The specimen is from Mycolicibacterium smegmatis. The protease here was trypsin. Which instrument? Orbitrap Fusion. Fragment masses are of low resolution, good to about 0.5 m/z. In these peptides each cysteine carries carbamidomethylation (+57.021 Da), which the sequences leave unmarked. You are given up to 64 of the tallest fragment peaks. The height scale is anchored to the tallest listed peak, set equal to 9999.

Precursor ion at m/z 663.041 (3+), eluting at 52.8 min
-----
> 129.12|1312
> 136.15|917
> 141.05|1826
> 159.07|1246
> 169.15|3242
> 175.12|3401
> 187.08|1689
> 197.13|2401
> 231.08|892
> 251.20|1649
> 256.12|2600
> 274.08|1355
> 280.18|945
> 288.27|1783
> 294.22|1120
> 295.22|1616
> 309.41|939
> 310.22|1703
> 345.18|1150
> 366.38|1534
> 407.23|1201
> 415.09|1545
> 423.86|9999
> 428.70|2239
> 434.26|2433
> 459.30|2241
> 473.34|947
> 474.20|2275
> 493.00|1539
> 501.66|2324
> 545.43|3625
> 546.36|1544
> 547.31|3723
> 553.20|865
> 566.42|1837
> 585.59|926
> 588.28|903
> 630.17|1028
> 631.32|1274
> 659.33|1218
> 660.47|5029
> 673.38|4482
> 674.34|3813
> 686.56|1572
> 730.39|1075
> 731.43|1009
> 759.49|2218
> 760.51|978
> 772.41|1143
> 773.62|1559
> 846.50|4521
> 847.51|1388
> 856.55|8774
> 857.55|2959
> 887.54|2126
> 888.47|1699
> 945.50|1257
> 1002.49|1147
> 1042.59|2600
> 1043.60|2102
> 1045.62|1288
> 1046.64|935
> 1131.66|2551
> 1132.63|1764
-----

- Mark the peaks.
  175.12 → y1
434.26 → y4
547.31 → y5
660.47 → y6
759.49 → y7
856.55 → y8
1042.59 → y10
294.22 → b2
407.23 → b3
309.41 → b5^2
366.38 → b6^2
846.50 → b7
423.86 → b7^2
945.50 → b8
473.34 → b8^2
1002.49 → b9
1131.66 → b10
566.42 → b10^2
760.51 → y7 M+1
857.55 → y8 M+1
1043.60 → y10 M+1
1132.63 → b10 M+1

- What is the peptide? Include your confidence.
  HRIPLNDVGEPVLITTGR
Chance of being right: 99%

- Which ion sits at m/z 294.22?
  That peak, m/z 294.22, is b2: the first 2 residues (HR), charge 1+.

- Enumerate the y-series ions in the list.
  y1, y4, y5, y6, y7, y8 and y10.